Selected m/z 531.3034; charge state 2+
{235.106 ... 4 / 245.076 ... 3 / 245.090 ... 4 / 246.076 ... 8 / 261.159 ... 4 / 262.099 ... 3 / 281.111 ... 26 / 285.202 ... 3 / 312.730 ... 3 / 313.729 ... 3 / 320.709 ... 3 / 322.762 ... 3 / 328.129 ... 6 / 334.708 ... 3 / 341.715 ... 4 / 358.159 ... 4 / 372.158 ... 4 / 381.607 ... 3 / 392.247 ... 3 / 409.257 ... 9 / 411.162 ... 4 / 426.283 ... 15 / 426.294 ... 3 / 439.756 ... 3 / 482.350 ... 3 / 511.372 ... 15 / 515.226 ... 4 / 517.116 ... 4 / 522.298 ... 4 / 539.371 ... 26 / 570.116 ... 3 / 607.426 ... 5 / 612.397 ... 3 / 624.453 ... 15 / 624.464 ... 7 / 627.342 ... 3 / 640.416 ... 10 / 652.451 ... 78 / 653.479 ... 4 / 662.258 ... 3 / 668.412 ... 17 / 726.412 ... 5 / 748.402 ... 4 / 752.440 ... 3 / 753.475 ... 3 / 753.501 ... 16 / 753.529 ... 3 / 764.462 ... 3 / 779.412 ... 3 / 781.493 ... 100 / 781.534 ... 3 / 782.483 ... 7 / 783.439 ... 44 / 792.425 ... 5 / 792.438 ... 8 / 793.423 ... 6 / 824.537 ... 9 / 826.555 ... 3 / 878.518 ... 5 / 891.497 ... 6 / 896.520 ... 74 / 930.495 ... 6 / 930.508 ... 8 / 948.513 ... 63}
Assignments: 781.493 [b7] | 652.451 [b6] | 896.520 [b8] | 948.513 [y8] | 539.371 [b5] | 281.111 [y2] | 753.501 [a7] | 426.283 [b4] | 624.453 [a6] | 511.372 [a5] | 409.257 [b4-NH3] | 930.508 [y8-H2O] | 891.497 [y7] | 878.518 [b8-H2O] | 792.425 [y6] | 522.298 [precursor-H2O++] | 358.159 [int(IED)] | 245.076 [int(ED)] | 439.756 [b8-H2O++] | 764.462 [b7-NH3]
Sequences that fit:
* IGVRLIEDF - 99%
Modifications: none | Chemical formula: C49H80N12O14 | Error: +0.5 ppm | Bonds covered: 8 of 8 | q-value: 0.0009 | Protein: Trafficking protein particle complex subunit 3 (Trappc3, O55013) | Position in protein: 51-59 | Residues whose order the peaks leave open: none

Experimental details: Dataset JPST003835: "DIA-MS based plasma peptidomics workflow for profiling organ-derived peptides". Source organism: Mus musculus. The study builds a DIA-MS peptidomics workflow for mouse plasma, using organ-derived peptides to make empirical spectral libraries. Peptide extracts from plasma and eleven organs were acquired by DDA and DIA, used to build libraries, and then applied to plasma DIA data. Experimental condition: material: plasma; extract: endogenous peptide extract. Measurement was carried out with no protease digestion. Mass spectrometer: timsTOF HT.